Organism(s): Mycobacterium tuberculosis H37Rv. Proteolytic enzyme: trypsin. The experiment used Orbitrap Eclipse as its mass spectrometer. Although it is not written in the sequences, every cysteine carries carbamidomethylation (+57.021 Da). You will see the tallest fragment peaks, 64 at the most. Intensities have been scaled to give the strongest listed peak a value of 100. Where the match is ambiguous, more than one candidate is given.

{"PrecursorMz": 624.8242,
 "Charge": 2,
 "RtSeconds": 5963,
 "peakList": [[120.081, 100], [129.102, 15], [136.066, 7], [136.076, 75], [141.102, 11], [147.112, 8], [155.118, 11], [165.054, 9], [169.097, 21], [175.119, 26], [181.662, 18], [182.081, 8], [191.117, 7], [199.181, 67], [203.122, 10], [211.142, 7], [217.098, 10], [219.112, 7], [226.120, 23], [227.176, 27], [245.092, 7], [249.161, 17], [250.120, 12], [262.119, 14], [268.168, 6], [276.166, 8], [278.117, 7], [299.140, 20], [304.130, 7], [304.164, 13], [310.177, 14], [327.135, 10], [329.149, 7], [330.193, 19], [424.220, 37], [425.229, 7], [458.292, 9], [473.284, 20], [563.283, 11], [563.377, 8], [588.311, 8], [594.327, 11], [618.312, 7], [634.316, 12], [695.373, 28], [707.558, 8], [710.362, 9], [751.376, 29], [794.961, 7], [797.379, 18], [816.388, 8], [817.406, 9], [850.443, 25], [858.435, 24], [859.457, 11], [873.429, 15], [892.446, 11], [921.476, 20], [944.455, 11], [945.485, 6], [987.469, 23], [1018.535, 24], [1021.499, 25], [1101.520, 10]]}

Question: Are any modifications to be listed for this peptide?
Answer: Negative.

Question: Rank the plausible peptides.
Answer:
1) VMPAVYDLANR (firm)

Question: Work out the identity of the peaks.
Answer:
136.076 immonium Y
175.119 y1+
203.122 a2+
268.168 int PAV
473.284 y4+
588.311 y5+
751.376 y6+
850.443 y7+
921.476 y8+
1018.535 y9+
Probably mixed in: ILYYTGINYK [z=2] - y1+ 147.112, b2+ 227.176, y2+ 310.177, y3+ 424.220, y5+ 594.327, y6+ 695.373, y7+ 858.435, y8+ 1021.499